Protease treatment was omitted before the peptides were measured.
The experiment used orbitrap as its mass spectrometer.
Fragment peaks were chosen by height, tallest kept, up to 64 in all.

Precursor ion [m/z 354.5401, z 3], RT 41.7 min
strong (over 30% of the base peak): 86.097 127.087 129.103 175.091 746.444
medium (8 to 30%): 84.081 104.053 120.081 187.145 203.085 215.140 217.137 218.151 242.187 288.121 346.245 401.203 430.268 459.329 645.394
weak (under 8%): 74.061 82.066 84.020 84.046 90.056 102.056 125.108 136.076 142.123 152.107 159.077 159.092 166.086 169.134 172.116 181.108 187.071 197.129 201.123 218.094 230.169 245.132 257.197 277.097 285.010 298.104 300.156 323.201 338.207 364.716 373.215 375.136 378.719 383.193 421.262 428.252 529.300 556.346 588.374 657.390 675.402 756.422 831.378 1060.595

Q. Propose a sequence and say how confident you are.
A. AMLTGELKKA, 0.99

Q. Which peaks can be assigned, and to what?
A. 74.06 T immonium, 84.05 E-H2O immonium, 84.08 K-NH3 immonium, 86.10 L/I immonium, 90.06 y1, 102.06 E immonium, 104.05 M immonium, 159.08 int(TG), 175.09 a2, 187.07 int(GE), 187.15 int(LT-CO), 197.13 int(LT-H2O), 201.12 y2-NH3, 203.09 b2, 215.14 int(LT), 217.14 int(ML-CO), 218.15 y2, 230.17 y4++, 242.19 int(LK), 245.13 int(ML), 257.20 int(KK), 288.12 int(TGE), 300.16 int(GEL), 323.20 y6++, 346.25 y3, 364.72 y7-H2O++, 401.20 int(LTGE), 421.26 y8-H2O++, 428.25 int(GELK), 430.27 y8++, 459.33 y4, 588.37 y5, 645.39 y6, 746.44 y7

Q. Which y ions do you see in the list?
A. y1, y2, y3, y4, y5, y6, y7 and y8.

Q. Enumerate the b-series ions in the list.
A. b2.

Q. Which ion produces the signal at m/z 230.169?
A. m/z 230.169 corresponds to y4++, i.e. the last 4 residues (LKKA), charge 2+.

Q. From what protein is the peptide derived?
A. Tryptophan--tRNA ligase, cytoplasmic (WARS1, P23381), residues 424 to 433.